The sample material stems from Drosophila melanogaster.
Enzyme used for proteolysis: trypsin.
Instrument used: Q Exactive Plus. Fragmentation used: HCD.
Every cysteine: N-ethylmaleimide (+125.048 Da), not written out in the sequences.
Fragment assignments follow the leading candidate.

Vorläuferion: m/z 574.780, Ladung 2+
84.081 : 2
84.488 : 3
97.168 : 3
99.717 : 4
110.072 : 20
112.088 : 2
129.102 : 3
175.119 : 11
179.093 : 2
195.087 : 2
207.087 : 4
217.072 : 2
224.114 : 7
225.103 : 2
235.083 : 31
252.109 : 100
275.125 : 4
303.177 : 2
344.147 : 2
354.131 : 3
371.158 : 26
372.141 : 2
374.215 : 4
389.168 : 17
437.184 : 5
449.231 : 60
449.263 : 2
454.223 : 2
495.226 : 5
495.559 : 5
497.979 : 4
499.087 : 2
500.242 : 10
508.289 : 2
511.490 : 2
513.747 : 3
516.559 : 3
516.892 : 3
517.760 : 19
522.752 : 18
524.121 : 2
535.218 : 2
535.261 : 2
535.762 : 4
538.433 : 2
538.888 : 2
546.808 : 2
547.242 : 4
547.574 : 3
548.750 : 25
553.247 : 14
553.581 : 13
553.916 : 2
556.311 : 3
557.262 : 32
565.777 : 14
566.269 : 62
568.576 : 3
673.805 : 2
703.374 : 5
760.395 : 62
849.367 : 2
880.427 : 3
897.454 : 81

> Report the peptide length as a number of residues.
10 amino acid residues.

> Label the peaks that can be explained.
175.119: y1
303.177: y2
374.215: y3
703.374: y6
760.395: y7
897.454: y8
449.231: y8++
517.760: y9++
252.109: b2
389.168: b3
880.427: y8-NH3
235.083: b2-NH3
371.158: b3-H2O
372.141: b3-NH3
224.114: a2
565.777: precursor-H2O++
566.269: precursor-NH3++
195.087: int(HG)
275.125: int(HH)
110.072: imm. H
112.088: imm. R-NH3

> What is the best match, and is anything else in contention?
NHHGESIAQR
Est. probability: 99%